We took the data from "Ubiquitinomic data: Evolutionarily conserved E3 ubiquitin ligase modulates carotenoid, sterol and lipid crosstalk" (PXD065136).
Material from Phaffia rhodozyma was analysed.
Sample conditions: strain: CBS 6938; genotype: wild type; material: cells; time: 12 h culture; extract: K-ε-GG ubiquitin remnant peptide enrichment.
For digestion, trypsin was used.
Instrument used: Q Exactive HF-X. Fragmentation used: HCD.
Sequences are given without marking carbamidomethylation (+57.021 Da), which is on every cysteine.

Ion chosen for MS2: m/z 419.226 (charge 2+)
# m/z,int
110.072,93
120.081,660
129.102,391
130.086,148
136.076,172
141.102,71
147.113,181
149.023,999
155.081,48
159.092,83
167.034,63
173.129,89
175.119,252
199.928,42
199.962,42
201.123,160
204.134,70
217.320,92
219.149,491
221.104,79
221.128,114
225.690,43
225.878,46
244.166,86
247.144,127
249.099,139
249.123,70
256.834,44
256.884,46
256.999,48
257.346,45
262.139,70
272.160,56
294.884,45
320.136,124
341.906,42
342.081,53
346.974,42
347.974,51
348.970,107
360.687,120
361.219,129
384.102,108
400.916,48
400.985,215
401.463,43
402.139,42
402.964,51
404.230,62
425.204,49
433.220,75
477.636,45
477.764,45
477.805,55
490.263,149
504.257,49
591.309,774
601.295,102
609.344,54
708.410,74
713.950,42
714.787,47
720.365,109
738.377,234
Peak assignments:
mz,ion
591.309,y5
120.081,imm. F
219.149,a2
175.119,y1
738.377,y6
490.263,y4
361.219,y3
247.144,b2
360.687,y6-H2O++
720.365,y6-H2O
Sequences that fit:
1) VFTESVR, 0.98
PTMs: none | Explained intensity: 36% | Observed mass: 836.437 Da